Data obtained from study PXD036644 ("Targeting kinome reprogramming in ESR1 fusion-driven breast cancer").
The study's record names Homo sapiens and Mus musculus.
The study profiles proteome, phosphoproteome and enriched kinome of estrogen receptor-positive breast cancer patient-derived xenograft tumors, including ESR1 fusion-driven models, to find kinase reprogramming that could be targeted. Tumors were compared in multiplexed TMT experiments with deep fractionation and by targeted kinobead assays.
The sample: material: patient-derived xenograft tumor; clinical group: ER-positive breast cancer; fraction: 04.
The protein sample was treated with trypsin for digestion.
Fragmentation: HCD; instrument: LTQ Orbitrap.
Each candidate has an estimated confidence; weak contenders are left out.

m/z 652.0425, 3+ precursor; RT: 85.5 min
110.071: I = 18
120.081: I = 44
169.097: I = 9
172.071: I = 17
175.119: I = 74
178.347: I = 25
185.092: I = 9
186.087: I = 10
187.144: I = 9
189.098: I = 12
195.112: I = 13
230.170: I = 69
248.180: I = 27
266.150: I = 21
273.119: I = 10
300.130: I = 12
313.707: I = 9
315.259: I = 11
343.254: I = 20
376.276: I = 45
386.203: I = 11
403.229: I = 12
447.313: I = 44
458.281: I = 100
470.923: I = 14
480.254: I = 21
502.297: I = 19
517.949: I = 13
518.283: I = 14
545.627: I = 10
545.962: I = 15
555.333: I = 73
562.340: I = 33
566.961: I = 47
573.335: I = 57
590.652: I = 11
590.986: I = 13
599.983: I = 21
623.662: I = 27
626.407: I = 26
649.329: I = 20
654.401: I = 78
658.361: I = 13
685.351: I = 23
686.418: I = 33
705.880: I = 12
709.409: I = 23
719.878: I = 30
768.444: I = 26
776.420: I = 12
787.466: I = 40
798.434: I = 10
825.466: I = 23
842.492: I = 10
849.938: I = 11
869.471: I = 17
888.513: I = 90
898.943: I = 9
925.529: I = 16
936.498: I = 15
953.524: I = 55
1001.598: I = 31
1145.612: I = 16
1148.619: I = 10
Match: (tmt)-IDPVNGQITTIAVLDR
Confidence: very strong
Calculated monoisotopic mass: 1953.1098 Da
Mass error: -2.1 ppm
Bonds covered: 14 of 15
Stretches of unproven order: L14-D15
Fragment annotation:
- y1, 175.12
- y3, 403.23
- y4, 502.30
- y5, 573.34
- y6, 686.42
- y7, 787.47
- y8, 888.51
- y9, 1001.60
- b1, 343.25
- b2, 458.28
- b3, 555.33
- b4, 654.40
- b5, 768.44
- b6, 825.47
- b7, 953.52
- y2-NH3, 273.12
- y3-NH3, 386.20
- b7-NH3, 936.50
- a1, 315.26
- a4, 626.41
- a7, 925.53
- internal NG, 172.07
- internal GQ, 186.09
- internal NGQ, 300.13
- whole tag, 230.17